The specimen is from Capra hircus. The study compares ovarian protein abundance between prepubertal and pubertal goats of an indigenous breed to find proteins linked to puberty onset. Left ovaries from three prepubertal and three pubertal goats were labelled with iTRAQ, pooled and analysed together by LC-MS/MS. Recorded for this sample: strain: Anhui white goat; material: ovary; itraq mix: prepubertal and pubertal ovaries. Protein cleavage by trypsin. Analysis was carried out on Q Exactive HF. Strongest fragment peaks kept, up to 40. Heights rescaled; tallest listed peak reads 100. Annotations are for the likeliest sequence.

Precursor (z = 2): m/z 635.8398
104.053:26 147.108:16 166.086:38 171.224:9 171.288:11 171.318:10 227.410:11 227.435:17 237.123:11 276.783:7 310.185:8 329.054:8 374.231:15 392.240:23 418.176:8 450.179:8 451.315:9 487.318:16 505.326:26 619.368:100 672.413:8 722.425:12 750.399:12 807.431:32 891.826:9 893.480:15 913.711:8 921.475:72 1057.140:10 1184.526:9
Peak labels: 166.086 [y_1]; 237.123 [y_2]; 392.240 [b_1]; 505.326 [b_2]; 619.368 [b_3]; 750.399 [b_4]; 807.431 [b_5]; 921.475 [b_6]; 487.318 [b_2-H2O]; 893.480 [a_6]; 104.053 [imm(M)]
Top candidate: [+304.2054]-SINMGNIAF
Posterior probability: 0.99
Alternatives: none in contention
Modifications: an iTRAQ 8-plex tag on the N-terminus; Elemental formula: C49[13C]7H91N14[15N]O16S; Theoretical neutral mass: 1269.6694 Da; Share of listed intensity explained: 66%; Bond coverage: 8 of 8; Protein: Lipid-binding serum glycoprotein N-terminal domain-containing protein (A0A8C2P7J3); Position in protein: 74-82; Neutral mass: 1269.665 Da; Residues whose order the peaks leave open: none